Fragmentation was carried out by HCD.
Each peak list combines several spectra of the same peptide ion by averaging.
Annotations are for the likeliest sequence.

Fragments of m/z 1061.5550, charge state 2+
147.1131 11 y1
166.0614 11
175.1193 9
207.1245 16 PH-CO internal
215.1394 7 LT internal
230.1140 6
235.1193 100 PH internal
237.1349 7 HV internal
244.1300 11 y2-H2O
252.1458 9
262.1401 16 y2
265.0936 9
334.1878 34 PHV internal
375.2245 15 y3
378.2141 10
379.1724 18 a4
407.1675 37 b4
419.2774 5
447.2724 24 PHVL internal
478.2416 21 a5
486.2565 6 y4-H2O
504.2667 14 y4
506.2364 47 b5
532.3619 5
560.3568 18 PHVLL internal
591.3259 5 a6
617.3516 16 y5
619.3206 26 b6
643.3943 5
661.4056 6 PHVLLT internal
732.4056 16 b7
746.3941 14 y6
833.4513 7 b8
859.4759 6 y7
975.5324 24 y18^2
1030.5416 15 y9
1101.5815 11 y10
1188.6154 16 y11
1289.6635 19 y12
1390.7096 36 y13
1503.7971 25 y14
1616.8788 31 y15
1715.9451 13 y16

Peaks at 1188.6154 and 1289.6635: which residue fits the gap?
Here the gap is 101.0481, a match for threonine (T) with its residue mass of 101.0477.

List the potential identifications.
GDPHVLLTTSAGNIELELDK
Assignment confidence: 0.99

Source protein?
Peptidyl-prolyl cis-trans isomerase A (ppiA, P0AFL3), residues 27 to 46.